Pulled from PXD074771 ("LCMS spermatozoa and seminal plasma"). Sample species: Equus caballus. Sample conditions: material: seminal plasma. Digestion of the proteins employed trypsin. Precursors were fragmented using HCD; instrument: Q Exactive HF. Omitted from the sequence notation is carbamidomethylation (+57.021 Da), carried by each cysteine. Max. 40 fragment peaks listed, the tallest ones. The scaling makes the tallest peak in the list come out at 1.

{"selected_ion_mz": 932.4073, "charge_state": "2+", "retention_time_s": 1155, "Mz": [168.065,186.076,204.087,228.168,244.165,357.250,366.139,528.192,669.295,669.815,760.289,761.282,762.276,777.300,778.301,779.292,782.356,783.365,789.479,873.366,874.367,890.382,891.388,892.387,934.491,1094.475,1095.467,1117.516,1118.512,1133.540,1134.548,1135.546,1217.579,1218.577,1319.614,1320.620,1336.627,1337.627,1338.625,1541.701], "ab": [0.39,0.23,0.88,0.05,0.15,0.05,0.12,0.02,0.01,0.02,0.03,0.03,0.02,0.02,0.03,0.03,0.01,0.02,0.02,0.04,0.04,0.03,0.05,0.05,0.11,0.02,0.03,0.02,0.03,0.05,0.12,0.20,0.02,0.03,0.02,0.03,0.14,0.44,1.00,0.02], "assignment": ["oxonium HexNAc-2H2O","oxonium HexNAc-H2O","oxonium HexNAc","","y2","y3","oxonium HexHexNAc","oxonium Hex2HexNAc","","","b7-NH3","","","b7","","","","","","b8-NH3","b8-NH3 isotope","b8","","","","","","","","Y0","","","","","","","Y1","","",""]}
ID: AGCN[Glycan:HexNAc2Hex2]CTILPK - 90%
Chemical formula: C74H126N16O35S2; Error: -0.7 ppm; Protein's organism: Equus caballus; Precursor neutral mass: 1862.800 Da; Stretches of unproven order: A1-I7, P9-K10